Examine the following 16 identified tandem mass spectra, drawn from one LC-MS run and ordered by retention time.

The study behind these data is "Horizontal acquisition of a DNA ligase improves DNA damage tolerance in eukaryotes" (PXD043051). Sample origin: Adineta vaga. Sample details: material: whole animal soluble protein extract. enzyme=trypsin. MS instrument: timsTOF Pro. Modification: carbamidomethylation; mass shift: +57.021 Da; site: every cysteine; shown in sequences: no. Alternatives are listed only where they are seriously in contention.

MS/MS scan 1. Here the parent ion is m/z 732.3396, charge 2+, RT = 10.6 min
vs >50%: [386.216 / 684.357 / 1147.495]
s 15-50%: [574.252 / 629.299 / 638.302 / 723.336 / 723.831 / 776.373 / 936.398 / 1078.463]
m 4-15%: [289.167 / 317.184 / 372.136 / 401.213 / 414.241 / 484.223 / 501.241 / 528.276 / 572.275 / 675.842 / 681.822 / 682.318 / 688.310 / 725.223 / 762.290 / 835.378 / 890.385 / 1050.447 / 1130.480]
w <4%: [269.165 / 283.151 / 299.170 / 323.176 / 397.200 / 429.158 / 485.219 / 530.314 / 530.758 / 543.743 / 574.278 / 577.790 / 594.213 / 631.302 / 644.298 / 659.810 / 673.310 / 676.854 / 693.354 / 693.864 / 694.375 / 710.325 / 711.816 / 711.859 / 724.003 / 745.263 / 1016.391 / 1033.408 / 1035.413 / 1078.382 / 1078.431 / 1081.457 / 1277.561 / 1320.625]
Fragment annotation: 289.167: y2 +NR, 386.216: y3 +P, 501.241: y4 +D, 572.275: y5 +A, 629.299: y6 +G, 776.373: y7 +F, 936.398: y8 +C, 1050.447: y9 +N, 1147.495: y10 +P, 574.252: y10++, 638.302: y11++ +K, 681.822: y12++ +S, 317.184: b3 +TSK, 414.241: b4 +P, 528.276: b5 +N, 688.310: b6 +C, 835.378: b7 +F, 1078.463: b10 +GAD, 484.223: y4-NH3, 1033.408: y9-NH3, 1130.480: y10-NH3, 673.310: y12-NH3++, 299.170: b3-H2O, 723.336: parent-H2O++, 723.831: parent-NH3++, 372.136: int(PNC)
Suggested sequence: TSKPNCFGADPNR, very high, 99%
Error: +1.6 ppm
Explained intensity: 71%
Bonds covered: 11 of 12

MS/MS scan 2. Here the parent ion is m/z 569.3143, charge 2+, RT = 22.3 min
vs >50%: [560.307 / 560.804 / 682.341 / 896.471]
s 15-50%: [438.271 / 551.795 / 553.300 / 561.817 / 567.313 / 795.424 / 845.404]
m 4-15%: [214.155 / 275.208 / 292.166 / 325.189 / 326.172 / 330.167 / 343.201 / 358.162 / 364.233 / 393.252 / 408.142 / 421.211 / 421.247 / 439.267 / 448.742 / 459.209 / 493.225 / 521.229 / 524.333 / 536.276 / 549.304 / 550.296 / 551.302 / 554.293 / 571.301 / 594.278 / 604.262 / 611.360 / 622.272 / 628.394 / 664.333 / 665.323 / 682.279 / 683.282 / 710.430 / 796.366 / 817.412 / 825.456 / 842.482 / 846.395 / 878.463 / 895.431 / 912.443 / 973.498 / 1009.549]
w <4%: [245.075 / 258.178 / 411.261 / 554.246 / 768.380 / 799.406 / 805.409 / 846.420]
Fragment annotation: 275.208: y2 +KK, 438.271: y3 +Y, 567.313: y4 +E, 682.341: y5 +D, 795.424: y6 +L, 896.471: y7 +T, 448.742: y7++, 1009.549: y8 +L, 343.201: b3 +QLT, 258.178: y2-NH3, 421.247: y3-NH3, 549.304: y4-H2O, 664.333: y5-H2O, 878.463: y7-H2O, 325.189: b3-H2O, 326.172: b3-NH3, 553.300: b5-H2O, 845.404: b7-H2O, 846.395: b7-NH3, 973.498: b8-H2O, 214.155: a2, 560.307: parent-H2O++, 245.075: int(DE), 292.166: int(YK), 330.167: int(TLD), 358.162: int(LDE), 408.142: int(DEY), 421.211: int(EYK), 459.209: int(TLDE), 560.804: parent-H2O++ M+1
Suggested sequence: QLTLDEYKK, very high, 99%
Error: +5.5 ppm
Explained intensity: 72%
Bonds covered: 7 of 8

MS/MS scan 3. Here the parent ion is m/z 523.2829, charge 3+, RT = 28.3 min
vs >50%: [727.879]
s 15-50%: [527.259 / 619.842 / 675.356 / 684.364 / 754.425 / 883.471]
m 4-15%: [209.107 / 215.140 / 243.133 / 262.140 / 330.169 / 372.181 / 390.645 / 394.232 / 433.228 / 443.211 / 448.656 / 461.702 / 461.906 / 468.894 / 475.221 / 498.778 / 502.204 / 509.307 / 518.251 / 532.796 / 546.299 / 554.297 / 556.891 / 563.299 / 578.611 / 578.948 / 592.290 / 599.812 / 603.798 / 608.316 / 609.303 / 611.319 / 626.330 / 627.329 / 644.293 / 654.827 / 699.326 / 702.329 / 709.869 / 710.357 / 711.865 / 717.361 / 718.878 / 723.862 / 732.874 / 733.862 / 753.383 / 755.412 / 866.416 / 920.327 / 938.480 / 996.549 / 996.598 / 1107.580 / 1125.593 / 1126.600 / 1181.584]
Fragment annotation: 527.259: y4, 626.330: y5 +V, 754.425: y6 +K, 883.471: y7 +E, 996.549: y8 +L, 498.778: y8++, 1125.593: y9 +E, 563.299: y9++, 619.842: y10++ +L, 684.364: y11++ +E, 727.879: y12++ +S, 330.169: b3 +LSE, 608.316: y5-H2O, 609.303: y5-NH3, 433.228: y7-H2O++, 1107.580: y9-H2O, 554.297: y9-H2O++, 675.356: y11-H2O++, 718.878: y12-H2O++, 215.140: int(EL-CO), 243.133: int(EL), 1126.600: y9 M+1
Suggested sequence: LSELELEKVDHQK, very high, 99%
Error: +1.0 ppm
Explained intensity: 61%
Bonds covered: 9 of 12

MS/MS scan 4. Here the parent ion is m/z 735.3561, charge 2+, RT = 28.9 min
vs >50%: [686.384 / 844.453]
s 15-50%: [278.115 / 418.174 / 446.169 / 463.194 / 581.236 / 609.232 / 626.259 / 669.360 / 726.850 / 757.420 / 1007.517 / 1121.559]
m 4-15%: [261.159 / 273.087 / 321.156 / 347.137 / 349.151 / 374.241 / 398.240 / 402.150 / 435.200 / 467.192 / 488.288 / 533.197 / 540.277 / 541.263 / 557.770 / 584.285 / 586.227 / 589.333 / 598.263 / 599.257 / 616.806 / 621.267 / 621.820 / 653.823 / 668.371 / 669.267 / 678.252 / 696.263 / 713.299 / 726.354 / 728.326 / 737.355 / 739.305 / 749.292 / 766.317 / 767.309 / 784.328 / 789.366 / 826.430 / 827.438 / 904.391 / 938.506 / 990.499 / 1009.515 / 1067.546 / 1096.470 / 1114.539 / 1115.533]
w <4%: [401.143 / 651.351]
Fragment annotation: 261.159: y2 +NK, 844.453: y8, 1007.517: y9 +Y, 1121.559: y10 +N, 653.823: y13++ +GGA, 278.115: b3 +YGG, 349.151: b4 +A, 463.194: b5 +N, 626.259: b6 +Y, 990.499: y9-NH3, 446.169: b5-NH3, 609.232: b6-NH3, 321.156: a4, 435.200: a5, 598.263: a6, 726.354: parent-H2O++, 726.850: parent-H2O++ M+1
Suggested sequence: YGGANYTAPTNVNK, high, 90%
Error: +2.0 ppm
Explained intensity: 40%
Bonds covered: 6 of 13

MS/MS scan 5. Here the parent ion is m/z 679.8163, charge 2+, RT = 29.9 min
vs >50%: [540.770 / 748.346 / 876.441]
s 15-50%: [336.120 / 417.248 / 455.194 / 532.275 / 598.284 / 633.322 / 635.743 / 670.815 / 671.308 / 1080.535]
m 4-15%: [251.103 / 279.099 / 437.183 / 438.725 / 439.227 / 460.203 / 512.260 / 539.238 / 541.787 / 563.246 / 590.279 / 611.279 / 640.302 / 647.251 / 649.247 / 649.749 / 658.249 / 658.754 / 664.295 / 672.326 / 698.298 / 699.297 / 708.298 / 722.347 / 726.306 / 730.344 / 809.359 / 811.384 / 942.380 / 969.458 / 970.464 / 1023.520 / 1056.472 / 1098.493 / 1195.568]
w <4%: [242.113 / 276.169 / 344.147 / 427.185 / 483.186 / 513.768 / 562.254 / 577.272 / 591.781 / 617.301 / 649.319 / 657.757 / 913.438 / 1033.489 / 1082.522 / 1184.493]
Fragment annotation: 417.248: y3 +IER, 532.275: y4 +D, 633.322: y5 +T, 748.346: y6 +D, 876.441: y7 +K, 438.725: y7++, 1023.520: y8 +F, 512.260: y8++, 1080.535: y9 +G, 540.770: y9++, 1195.568: y10 +D, 598.284: y10++, 279.099: b2 +YD, 336.120: b3 +G, 483.186: b4 +F, 611.279: b5 +K, 726.306: b6 +D, 942.380: b8 +TD, 1184.493: b10 +IE, 730.344: y6-H2O, 708.298: b6-H2O, 809.359: b7-H2O, 251.103: a2, 455.194: a4, 670.815: parent-H2O++, 671.308: parent-NH3++, 276.169: int(FK), 460.203: int(KDTD)
Suggested sequence: YDGFKDTDIER, very high, 99%
Error: +2.2 ppm
Explained intensity: 73%
Bonds covered: 9 of 10

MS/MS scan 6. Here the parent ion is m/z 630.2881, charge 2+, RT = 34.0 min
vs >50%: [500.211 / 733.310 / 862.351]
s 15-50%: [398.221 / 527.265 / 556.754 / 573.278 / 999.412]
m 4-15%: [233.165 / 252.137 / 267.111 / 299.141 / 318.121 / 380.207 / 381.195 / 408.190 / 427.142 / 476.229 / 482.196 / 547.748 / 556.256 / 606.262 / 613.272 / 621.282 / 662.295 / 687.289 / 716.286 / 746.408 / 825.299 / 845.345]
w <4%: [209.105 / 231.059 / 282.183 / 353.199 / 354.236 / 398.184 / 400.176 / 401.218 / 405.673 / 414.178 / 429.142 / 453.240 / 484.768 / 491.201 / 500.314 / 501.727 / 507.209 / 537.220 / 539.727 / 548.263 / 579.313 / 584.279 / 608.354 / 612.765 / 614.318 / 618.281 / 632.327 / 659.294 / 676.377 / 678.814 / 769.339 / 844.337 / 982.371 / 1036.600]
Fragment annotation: 476.229: y3 +WDR, 573.278: y4 +P, 733.310: y5 +C, 862.351: y6 +E, 999.412: y7 +H, 500.211: y7++, 556.754: y8++ +L, 398.221: b3 +FLH, 527.265: b4 +E, 687.289: b5 +C, 556.256: y4-NH3, 716.286: y5-NH3, 844.337: y6-H2O, 982.371: y7-NH3, 491.201: y7-H2O++, 547.748: y8-H2O++, 380.207: b3-H2O, 233.165: a2, 659.294: a5, 621.282: parent-H2O++, 267.111: int(HE), 427.142: int(HEC)
Suggested sequence: FLHECPWDR, very high, 99%
Error: +5.0 ppm
Explained intensity: 76%
Bonds covered: 6 of 8

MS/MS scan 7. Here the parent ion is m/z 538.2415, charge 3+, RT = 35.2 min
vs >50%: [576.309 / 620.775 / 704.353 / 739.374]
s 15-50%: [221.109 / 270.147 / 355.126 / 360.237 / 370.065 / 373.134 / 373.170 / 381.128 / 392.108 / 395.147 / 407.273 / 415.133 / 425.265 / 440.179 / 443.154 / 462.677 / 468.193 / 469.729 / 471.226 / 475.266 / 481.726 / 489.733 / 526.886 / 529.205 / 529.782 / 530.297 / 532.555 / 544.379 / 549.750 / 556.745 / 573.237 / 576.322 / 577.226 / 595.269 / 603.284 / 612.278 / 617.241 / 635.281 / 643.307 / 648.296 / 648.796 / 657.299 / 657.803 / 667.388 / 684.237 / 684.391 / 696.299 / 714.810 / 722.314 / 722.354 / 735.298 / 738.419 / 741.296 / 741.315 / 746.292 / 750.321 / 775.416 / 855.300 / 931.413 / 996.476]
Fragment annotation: 360.237: y3 +GRK, 475.266: y4 +D, 576.309: y5 +T, 739.374: y6 +Y, 996.476: y8 +EQ, 620.775: y10++ +ED, 373.170: b2 +WW, 617.241: b4 +ED, 746.292: b5 +E, 722.354: y6-NH3, 489.733: y8-H2O++, 532.555: parent-NH3+++
Suggested sequence: WWEDEQYTDGRK, very high, 99%
Error: +4.5 ppm
Explained intensity: 30%
Bonds covered: 7 of 11

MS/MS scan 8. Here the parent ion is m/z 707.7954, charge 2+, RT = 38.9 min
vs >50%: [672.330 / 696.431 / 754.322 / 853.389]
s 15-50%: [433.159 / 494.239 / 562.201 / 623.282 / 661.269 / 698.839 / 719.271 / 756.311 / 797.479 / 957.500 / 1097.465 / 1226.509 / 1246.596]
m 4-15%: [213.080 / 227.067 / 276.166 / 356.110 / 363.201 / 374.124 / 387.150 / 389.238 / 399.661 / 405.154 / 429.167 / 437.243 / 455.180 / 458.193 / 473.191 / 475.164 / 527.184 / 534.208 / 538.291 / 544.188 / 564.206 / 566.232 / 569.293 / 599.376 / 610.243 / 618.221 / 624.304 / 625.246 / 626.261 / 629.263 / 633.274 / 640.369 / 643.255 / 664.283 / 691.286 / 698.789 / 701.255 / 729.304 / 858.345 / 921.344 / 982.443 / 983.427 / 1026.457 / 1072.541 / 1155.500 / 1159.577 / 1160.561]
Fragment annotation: 276.166: y2 +TR, 494.239: y4 +M(ox)A, 623.282: y5 +E, 754.322: y6 +M, 853.389: y7 +V, 982.443: y8 +E, 1097.465: y9 +D, 1226.509: y10 +E, 664.283: y11++ +T, 433.159: b4, 562.201: b5 +E, 661.269: b6 +V, 921.344: b8 +ME, 544.188: b5-H2O, 643.255: b6-H2O, 534.208: a5, 633.274: a6, 698.789: parent-H2O++, 473.191: int(EDEV), 475.164: int(TEDE)
Suggested sequence: STEDEVMEM(ox)ATR, very high, 99%
Error: +0.7 ppm
Explained intensity: 44%
Bonds covered: 9 of 11

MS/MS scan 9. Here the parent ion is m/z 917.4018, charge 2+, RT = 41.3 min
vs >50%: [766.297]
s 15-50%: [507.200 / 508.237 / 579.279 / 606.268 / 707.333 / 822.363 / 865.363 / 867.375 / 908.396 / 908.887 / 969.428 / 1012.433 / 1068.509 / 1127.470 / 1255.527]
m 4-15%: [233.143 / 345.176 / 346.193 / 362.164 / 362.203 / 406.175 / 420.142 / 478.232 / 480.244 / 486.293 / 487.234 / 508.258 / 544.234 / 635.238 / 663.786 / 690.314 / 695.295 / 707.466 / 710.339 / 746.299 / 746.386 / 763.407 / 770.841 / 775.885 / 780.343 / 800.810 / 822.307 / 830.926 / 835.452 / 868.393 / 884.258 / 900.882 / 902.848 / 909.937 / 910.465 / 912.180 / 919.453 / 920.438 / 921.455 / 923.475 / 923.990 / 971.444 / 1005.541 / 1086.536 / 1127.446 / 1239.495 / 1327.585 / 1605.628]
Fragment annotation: 507.200: y4, 606.268: y5 +V, 766.297: y6 +C, 865.363: y7 +V, 1012.433: y8 +F, 1127.470: y9 +D, 1255.527: y10 +Q, 663.786: y11++ +A, 345.176: b3 +TKD, 508.237: b4 +Y, 579.279: b5 +A, 707.333: b6 +Q, 822.363: b7 +D, 969.428: b8 +F, 1068.509: b9 +V, 1327.585: b11 +CV, 690.314: b6-NH3, 480.244: a4, 908.396: parent-H2O++, 908.887: parent-NH3++, 478.232: int(KDYA)
Suggested sequence: TKDYAQDFVCVCDGR, very high, 99%
Error: +3.7 ppm
Explained intensity: 64%
Bonds covered: 9 of 14

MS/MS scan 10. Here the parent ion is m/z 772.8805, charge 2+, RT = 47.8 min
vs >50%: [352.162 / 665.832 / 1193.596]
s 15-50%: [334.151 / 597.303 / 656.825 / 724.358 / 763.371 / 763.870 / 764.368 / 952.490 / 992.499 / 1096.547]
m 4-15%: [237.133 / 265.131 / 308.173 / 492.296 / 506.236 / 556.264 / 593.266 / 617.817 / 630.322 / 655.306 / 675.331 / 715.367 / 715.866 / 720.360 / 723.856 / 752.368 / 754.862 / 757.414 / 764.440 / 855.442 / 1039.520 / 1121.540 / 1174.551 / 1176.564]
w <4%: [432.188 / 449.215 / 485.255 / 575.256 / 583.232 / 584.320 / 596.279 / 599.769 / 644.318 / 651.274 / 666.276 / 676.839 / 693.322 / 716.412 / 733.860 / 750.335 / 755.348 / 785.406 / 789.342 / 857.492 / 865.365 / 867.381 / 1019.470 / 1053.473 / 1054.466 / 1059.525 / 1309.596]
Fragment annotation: 492.296: y4, 855.442: y7 +AYE, 952.490: y8 +P, 1039.520: y9 +S, 1096.547: y10 +G, 1193.596: y11 +P, 597.303: y11++, 665.832: y12++ +H, 715.367: y13++ +V, 352.162: b3 +DVH, 449.215: b4 +P, 506.236: b5 +G, 593.266: b6 +S, 1053.473: b10, 1176.564: y11-NH3, 656.825: y12-H2O++, 334.151: b3-H2O, 575.256: b6-H2O, 763.870: parent-H2O++, 764.368: parent-NH3++, 237.133: int(VH), 715.866: y13++ M+1
Suggested sequence: DVHPGSPAYEFGLR, very high, 99%
Error: +2.9 ppm
Explained intensity: 69%
Bonds covered: 8 of 13

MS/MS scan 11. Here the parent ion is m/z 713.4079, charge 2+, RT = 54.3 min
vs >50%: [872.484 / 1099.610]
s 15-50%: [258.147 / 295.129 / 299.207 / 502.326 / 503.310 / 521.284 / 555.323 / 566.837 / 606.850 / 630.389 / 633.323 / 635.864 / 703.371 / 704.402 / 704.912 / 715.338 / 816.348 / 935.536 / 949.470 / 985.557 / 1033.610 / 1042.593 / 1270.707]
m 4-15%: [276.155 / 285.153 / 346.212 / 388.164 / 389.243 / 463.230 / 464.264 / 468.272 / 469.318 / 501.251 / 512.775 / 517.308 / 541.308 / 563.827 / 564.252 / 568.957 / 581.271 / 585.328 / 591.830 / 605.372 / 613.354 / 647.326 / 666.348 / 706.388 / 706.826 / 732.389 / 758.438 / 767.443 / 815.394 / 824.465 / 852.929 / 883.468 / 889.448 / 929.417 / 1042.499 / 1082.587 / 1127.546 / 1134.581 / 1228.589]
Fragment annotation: 276.155: y2 +EK, 389.243: y3 +L, 502.326: y4 +I, 630.389: y5 +Q, 758.438: y6 +Q, 872.484: y7 +N, 985.557: y8 +I, 1042.593: y9 +G, 1099.610: y10 +G, 606.850: y11++ +I, 258.147: y2-H2O, 613.354: y5-NH3, 1082.587: y10-NH3, 541.308: y10-H2O++, 704.402: parent-H2O++, 285.153: int(GIN)
Suggested sequence: GVGIGGINQQILEK, high, 95%
Error: +1.8 ppm
Explained intensity: 37%
Bonds covered: 10 of 13

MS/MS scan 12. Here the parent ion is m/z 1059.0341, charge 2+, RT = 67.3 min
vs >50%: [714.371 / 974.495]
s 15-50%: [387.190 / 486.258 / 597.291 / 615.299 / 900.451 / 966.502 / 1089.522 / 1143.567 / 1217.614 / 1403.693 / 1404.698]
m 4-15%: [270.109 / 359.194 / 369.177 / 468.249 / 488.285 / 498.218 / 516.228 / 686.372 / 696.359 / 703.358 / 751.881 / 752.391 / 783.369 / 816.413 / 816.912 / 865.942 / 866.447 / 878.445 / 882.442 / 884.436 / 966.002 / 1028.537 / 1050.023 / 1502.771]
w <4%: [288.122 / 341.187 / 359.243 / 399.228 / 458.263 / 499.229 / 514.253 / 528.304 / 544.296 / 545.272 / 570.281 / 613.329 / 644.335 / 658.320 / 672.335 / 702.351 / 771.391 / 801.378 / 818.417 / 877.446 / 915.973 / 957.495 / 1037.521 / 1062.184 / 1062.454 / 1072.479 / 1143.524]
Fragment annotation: 359.243: y3 +LAR, 488.285: y4 +E, 877.446: y7 +YPE, 974.495: y8 +P, 1089.522: y9 +D, 545.272: y9++, 1217.614: y10 +K, 1502.771: y12 +VW, 751.881: y12++, 816.413: y13++ +E, 865.942: y14++ +V, 966.002: y16++ +TV, 288.122: b3 +ADT, 387.190: b4 +V, 486.258: b5 +V, 615.299: b6 +E, 714.371: b7 +V, 900.451: b8 +W, 1028.537: b9 +K, 1143.567: b10 +D, 1403.693: b12 +PY, 702.351: b12++, 957.495: y16-NH3++, 270.109: b3-H2O, 369.177: b4-H2O, 468.249: b5-H2O, 597.291: b6-H2O, 696.359: b7-H2O, 882.442: b8-H2O, 359.194: a4, 458.263: a5, 686.372: a7, 1050.023: parent-H2O++, 816.912: y13++ M+1, 866.447: y14++ M+1, 966.502: y16++ M+1, 1404.698: b12 M+1
Suggested sequence: ADTVVEVWKDPYPEELAR, very high, 99%
Error: +2.8 ppm
Explained intensity: 86%
Bonds covered: 13 of 17

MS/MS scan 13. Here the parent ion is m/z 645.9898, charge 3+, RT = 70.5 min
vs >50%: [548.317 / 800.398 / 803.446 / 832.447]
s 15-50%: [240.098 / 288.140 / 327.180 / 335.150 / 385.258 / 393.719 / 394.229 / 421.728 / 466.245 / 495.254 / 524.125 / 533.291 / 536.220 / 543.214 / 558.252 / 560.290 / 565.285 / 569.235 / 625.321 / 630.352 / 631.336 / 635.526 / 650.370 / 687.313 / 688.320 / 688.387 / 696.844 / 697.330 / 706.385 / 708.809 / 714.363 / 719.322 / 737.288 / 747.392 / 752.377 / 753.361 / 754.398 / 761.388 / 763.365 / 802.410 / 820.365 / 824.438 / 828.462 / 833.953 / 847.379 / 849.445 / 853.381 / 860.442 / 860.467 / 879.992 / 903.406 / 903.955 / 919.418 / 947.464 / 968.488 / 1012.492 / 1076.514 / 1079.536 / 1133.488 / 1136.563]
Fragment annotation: 385.258: y3 +IPR, 548.317: y4 +Y, 706.385: y6 +GT, 803.446: y7 +P, 860.467: y8 +G, 495.254: y9++ +E, 1136.563: y10 +F, 625.321: y11++ +L, 687.313: b6, 800.398: b7 +L, 947.464: b8 +F, 1076.514: b9 +E, 688.387: y6-H2O, 421.728: y8-H2O++, 335.150: b6-H2O++, 558.252: b10-H2O++, 968.488: parent++
Suggested sequence: KAGDEWLFEGPGTYIPR, very high, 99%
Error: -2.6 ppm
Explained intensity: 33%
Bonds covered: 8 of 16

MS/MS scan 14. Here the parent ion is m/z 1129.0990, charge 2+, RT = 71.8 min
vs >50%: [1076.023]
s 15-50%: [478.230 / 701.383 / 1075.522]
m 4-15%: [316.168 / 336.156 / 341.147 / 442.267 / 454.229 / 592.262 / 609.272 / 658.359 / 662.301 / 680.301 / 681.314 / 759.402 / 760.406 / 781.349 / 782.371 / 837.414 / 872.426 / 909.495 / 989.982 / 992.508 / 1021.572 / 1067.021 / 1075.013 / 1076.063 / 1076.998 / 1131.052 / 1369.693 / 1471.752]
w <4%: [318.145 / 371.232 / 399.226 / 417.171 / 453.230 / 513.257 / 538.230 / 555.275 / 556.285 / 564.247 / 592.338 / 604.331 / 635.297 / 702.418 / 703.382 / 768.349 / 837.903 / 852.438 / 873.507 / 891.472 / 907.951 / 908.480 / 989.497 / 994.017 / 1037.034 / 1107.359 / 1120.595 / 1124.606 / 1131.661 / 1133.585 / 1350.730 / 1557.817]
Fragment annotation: 604.331: y5, 701.383: y6 +P, 992.508: y8 +YQ, 1037.034: y18++, 371.232: b4, 442.267: b5 +A, 908.480: b9, 1021.572: b10 +L, 1120.595: parent-NH3++
Suggested sequence: LASVAIDTHLMIYQPENITK, high, 90%
Error: +0.5 ppm
Explained intensity: 14%
Bonds covered: 8 of 19

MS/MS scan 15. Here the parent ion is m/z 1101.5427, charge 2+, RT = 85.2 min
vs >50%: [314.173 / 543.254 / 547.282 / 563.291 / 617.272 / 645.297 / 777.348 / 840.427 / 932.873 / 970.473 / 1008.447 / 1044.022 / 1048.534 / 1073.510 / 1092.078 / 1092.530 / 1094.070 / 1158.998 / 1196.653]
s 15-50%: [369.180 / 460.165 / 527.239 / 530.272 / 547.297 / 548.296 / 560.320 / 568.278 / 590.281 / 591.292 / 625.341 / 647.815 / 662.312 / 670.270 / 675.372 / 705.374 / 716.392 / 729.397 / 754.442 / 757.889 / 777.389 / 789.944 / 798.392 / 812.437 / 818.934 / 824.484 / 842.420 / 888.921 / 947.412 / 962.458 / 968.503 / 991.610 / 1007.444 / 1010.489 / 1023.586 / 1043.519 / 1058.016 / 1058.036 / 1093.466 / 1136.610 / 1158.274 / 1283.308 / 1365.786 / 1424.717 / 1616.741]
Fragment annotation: 547.282: y5, 662.312: y6 +D, 777.348: y7 +D, 1007.444: y9 +MV, 1058.016: y18++, 590.281: b5, 840.427: b7 +IH, 798.392: y14-NH3++, 1092.530: parent-H2O++
Suggested sequence: SPIEYIHEIIMVDDASVDR, high, 90%
Error: +1.5 ppm
Explained intensity: 18%
Bonds covered: 7 of 18

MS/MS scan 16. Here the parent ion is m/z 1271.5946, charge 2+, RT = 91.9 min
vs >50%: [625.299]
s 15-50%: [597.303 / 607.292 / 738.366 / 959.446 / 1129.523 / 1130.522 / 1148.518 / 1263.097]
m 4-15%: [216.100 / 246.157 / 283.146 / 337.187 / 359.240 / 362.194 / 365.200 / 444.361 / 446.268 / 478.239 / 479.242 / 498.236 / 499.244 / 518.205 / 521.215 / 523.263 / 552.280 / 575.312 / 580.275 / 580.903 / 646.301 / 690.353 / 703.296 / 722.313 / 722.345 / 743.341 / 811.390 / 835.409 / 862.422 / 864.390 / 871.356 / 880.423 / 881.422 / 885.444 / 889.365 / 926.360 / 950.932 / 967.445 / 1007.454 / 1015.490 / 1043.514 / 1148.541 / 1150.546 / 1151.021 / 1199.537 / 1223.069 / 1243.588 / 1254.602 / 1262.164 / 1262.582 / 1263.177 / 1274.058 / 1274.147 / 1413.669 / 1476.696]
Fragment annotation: 246.157: y2 +AR, 359.240: y3 +L, 446.268: y4 +S, 575.312: y5 +E, 738.366: y6 +Y, 885.444: y7 +F, 1129.523: y9 +DE, 959.446: y17++, 1148.518: y21++, 625.299: b6, 722.345: b7 +P, 880.423: b9 +SA, 967.445: b10 +S, 1199.537: b12 +TM, 1413.669: b14 +TI, 950.932: y17-NH3++, 607.292: b6-H2O, 862.422: b9-H2O, 597.303: a6, 1262.582: parent-H2O++, 1263.097: parent-NH3++, 216.100: int(GTG), 881.422: b9 M+1, 1130.522: y9 M+1
Suggested sequence: VFGTGYPSASTMTIDEFYESLAR, very high, 99%
Error: +0.5 ppm
Explained intensity: 64%
Bonds covered: 13 of 22